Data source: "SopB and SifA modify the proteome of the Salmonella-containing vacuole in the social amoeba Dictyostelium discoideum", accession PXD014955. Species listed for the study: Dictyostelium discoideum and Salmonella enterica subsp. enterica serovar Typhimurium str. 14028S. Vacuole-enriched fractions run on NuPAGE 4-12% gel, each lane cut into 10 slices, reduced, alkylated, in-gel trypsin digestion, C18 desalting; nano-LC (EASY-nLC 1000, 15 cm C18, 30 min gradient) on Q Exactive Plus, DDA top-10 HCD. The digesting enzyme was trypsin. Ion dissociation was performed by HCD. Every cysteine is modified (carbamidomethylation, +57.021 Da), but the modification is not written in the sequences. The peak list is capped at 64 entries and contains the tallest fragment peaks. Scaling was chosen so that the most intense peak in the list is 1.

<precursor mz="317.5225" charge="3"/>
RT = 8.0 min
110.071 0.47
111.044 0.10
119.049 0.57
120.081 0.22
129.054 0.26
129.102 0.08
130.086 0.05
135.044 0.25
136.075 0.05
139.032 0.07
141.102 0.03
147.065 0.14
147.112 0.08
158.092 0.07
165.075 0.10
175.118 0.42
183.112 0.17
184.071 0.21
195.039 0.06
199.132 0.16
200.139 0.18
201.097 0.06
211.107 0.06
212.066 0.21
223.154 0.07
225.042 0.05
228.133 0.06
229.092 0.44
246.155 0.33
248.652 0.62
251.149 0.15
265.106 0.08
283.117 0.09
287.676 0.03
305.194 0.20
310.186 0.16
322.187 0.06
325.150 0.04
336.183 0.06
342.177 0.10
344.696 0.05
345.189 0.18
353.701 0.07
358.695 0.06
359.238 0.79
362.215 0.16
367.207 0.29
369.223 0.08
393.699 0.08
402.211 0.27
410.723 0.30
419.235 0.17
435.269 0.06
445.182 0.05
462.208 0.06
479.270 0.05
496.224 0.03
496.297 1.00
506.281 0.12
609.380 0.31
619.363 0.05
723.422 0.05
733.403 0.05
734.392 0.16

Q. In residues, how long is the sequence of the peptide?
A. Its length is 8 residues.

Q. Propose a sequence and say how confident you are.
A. LNNLHLAR - 0.99

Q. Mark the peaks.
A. H immonium (110.071), y1-NH3+ (158.092), y1+ (175.118), a2+ (200.139), internal NN-CO (201.097), b2-NH3+ (211.107), internal LH-CO (223.154), b2+ (228.133), internal NN (229.092), y2+ (246.155), y4++ (248.652), internal LH (251.149), y5++ (305.194), internal HLA (322.187), b3-NH3+ (325.150), b3+ (342.177), y6-NH3++ (353.701), y3+ (359.238), y6++ (362.215), y7-NH3++ (410.723), y7++ (419.235), internal LHLA (435.269), y4-NH3+ (479.270), y4+ (496.297), y5+ (609.380), y6+ (723.422)

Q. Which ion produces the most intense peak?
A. The identity of the m/z 496.297 peak is y4+: the last 4 residues (HLAR), charge 1+.

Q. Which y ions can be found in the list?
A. y1, y2, y3, y4, y5, y6 and y7.

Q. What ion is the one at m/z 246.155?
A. m/z 246.155 is identified as y2+, representing the last 2 residues (AR), charge 1+.

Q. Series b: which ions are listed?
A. b2 and b3.